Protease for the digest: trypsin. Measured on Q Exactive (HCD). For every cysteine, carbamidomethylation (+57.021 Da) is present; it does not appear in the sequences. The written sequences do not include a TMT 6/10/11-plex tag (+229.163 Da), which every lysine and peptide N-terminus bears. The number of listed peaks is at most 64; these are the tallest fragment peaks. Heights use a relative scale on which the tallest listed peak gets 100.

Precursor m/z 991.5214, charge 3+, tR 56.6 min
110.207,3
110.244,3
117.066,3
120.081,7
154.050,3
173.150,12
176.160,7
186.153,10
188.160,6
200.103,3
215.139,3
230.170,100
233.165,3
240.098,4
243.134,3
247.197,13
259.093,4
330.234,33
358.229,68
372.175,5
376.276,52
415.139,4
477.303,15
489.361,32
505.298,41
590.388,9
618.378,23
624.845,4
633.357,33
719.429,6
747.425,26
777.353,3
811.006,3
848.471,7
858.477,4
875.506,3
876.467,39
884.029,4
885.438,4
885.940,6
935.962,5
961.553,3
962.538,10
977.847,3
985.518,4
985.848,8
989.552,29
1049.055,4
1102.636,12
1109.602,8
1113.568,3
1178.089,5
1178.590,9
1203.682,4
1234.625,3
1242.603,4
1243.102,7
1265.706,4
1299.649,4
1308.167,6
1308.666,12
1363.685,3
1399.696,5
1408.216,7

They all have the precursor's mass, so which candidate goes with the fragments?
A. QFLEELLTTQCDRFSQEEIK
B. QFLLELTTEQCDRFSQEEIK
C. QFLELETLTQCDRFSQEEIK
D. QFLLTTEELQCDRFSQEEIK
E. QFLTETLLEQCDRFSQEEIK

Best fit: A
Matched b and y ions stand at 23 for A, 15 for B, 19 for C, 15 for D and 17 for E.

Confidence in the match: 99%
Marked peaks: [(230.170, "intact tag"), (358.229, "b1"), (376.276, "y1"), (505.298, "b2"), (876.467, "b5"), (330.234, "a1"), (633.357, "y8 2+"), (489.361, "y2"), (989.552, "b6"), (747.425, "b4"), (618.378, "b3"), (477.303, "a2"), (1102.636, "b7"), (1308.666, "y19 2+ M+1"), (962.538, "y6"), (1178.590, "b17 2+ M+1"), (590.388, "a3"), (985.848, "prec-NH3 3+"), (1109.602, "y7"), (1243.102, "b18 2+ M+1"), (120.081, "immonium F"), (848.471, "a5"), (1308.167, "y19 2+"), (885.940, "y12 2+ M+1"), (719.429, "a4"), (935.962, "y13 2+"), (1178.089, "b17 2+"), (372.175, "internal LEE"), (624.845, "y8-NH3 2+"), (1299.649, "y19-NH3 2+"), (858.477, "y5-NH3"), (1049.055, "y15 2+"), (1265.706, "y8"), (1203.682, "b8"), (885.438, "y12 2+"), (1242.603, "b18 2+"), (985.518, "prec-H2O 3+"), (259.093, "internal EE"), (1113.568, "b16 2+"), (961.553, "a6"), (1234.625, "y18 2+"), (215.139, "internal LT"), (243.134, "internal LE"), (875.506, "y5")]